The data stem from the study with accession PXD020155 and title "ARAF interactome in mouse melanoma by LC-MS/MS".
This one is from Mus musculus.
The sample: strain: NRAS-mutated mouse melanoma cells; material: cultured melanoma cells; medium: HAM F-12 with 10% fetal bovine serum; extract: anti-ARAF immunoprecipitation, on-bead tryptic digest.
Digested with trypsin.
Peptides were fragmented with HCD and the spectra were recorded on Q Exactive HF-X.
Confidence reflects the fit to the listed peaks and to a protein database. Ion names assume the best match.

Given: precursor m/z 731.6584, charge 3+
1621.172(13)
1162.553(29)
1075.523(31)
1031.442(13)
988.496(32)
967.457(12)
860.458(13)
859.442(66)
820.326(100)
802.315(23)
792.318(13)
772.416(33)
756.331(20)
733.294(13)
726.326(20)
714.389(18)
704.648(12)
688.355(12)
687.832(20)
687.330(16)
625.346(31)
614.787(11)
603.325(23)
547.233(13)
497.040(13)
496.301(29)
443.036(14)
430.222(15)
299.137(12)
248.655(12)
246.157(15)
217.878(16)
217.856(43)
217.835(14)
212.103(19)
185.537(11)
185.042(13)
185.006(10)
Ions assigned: PN internal 212.103; y2 246.157; y4^2 248.655; SPN internal 299.137; y7^2 430.222; y4 496.301; b4 547.233; y5 625.346; y12^2 687.330; y12^2 isotope 687.832; b6 733.294; b7-CH4SO 756.331; y6 772.416; b7-H2O 802.315; b7 820.326; y7 859.442; y8 988.496; y9 1075.523; y10 1162.553
Peptide matches:
#1 RDQM[Oxidation]EGSPNSSESFEHIAR (prob. 99%)
Molecular formula: C88H137N29O35S | Backbone bonds with an ion: 11 of 18 | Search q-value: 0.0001 | Species: Mus musculus | Measured neutral mass: 2191.953 Da | Order taken from the database: R1-M4, E5-G6, P8-N9, H16-I17, A18-R19